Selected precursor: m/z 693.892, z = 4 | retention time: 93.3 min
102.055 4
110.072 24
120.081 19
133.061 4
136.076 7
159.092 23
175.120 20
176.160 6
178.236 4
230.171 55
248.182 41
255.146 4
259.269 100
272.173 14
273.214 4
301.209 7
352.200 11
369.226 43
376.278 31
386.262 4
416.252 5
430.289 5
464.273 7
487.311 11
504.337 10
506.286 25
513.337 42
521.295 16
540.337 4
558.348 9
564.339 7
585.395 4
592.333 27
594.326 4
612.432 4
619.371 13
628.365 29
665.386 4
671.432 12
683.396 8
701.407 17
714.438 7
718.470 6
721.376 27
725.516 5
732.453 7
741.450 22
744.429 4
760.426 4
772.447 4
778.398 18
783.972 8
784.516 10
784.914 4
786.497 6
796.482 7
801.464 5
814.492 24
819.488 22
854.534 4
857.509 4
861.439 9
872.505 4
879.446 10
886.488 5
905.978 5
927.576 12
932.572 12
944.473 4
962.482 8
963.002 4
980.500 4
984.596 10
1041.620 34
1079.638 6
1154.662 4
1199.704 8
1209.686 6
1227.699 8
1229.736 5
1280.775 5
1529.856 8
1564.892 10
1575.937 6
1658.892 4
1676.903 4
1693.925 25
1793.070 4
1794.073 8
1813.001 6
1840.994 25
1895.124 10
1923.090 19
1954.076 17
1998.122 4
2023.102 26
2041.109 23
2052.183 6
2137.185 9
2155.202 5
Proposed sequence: (+229.16)-AYGAEGTTNLK(+229.16)EFISLLHPPR
ID confidence: confident, 99%
Mods: a TMT 6/10/11-plex tag on the N-terminus and a TMT 6/10/11-plex tag on K11
Explained intensity: 49%
Protein's organism: Bacillus subtilis
Observed mass: 2771.539 Da
Residues whose order the peaks leave open: N9-K11
Peak identities:
ion	m/z
imm. E	102.06
imm. H	110.07
imm. F	120.08
imm. Y	136.08
y1	175.12
tag ion	230.17
y2-NH3	255.15
y2	272.17
a1	273.21
b1	301.21
y3-NH3	352.20
y3	369.23
b2	464.27
internal-K(+229.16)E	487.31
y4	506.29
b3	521.30
a4	564.34
internal-NLK(+229.16)	585.40
b4	592.33
y5	619.37
internal-NLK(+229.16)E	714.44
b5	721.38
y6	732.45
b6	778.40
y7	819.49
b7-H2O	861.44
b7	879.45
y8	932.57
b8-H2O	962.48
b8	980.50
y9	1079.64
b11	1564.89
b12-NH3	1676.90
b12	1693.93
y13	1793.07
y13 isotope	1794.07
a13	1813.00
b13	1840.99
b14	1954.08
b15-H2O	2023.10
b15	2041.11
y16	2052.18
b16-NH3	2137.19

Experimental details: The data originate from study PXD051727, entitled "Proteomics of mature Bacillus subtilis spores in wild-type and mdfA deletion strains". The sample is from Bacillus subtilis PY79. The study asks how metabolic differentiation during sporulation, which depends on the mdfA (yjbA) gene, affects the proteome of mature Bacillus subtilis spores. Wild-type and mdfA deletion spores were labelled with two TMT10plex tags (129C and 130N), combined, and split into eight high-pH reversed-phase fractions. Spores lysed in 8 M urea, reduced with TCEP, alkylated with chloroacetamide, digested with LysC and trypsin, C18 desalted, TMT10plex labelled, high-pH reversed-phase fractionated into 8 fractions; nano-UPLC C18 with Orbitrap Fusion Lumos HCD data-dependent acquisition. Conditions of this sample: strain: PY79; material: mature spores; extract: high pH reversed-phase peptide fraction; fraction: 7. Proteins were subjected to digestion with trypsin.